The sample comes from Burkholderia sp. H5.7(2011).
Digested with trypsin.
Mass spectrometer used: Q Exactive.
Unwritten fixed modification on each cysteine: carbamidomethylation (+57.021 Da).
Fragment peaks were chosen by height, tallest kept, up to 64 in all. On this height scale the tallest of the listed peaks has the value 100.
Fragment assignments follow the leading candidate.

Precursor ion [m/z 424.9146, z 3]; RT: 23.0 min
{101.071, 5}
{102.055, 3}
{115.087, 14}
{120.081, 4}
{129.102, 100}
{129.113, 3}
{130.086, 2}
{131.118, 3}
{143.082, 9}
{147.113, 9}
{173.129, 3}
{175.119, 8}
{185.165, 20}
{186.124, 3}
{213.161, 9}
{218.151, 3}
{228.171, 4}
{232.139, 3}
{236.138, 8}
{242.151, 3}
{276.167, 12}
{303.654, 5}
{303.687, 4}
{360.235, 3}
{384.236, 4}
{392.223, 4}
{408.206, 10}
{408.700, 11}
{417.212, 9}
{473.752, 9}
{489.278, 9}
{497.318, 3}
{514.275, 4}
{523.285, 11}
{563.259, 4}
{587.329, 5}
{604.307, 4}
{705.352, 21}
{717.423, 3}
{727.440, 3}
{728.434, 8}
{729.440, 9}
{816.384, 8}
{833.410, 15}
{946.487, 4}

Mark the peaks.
{"175.119": "y1+ +R", "232.139": "y2+ +G", "360.235": "y3+ +K", "489.278": "y4+ +E", "604.307": "y5+ +D", "705.352": "y6+ +T", "833.410": "y7+ +Q", "417.212": "y7++", "946.487": "y8+ +I", "473.752": "y8++", "523.285": "y9++ +V", "587.329": "y10++ +K", "228.171": "b2+ +VK", "236.138": "y4-H2O++", "816.384": "y7-NH3+", "408.206": "y7-H2O++", "408.700": "y7-NH3++", "514.275": "y9-H2O++", "101.071": "imm Q", "102.055": "imm E", "129.113": "imm R"}

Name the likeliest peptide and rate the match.
VKVIQTDEKGR (0.99)